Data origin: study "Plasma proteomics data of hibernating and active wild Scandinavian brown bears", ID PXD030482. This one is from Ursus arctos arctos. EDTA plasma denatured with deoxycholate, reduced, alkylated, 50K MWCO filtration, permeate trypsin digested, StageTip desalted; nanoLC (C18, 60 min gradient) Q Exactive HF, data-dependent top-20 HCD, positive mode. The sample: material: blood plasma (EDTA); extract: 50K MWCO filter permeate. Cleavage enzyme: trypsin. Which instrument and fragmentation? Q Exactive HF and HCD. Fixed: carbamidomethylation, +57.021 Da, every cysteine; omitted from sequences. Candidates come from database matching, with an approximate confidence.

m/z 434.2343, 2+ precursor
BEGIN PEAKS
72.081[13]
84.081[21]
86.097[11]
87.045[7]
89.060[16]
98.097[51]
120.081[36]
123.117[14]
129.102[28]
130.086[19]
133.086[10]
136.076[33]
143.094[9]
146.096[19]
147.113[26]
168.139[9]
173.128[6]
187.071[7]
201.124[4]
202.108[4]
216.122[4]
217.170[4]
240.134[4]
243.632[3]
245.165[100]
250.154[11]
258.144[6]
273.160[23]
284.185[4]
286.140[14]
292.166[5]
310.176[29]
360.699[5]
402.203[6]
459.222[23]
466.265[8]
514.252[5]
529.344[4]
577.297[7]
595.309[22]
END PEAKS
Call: [Delta:H(2)C(2)]-FVEGVYK, strong
Modified residues: an acetaldehyde adduct on the N-terminus | Monoisotopic mass: 866.4538 Da | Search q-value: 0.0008 | Residues whose order the peaks leave open: F1-V2
Fragment assignments: 147.113 (y1), 310.176 (y2), 466.265 (y4), 595.309 (y5), 273.160 (b2), 402.203 (b3), 459.222 (b4), 129.102 (y1-H2O), 130.086 (y1-NH3), 292.166 (y2-H2O), 577.297 (y5-H2O), 146.096 (a1), 245.165 (a2), 187.071 (EG internal), 286.140 (VEG internal), 72.081 (imm. V), 84.081 (imm. K-NH3), 120.081 (imm. F), 136.076 (imm. Y)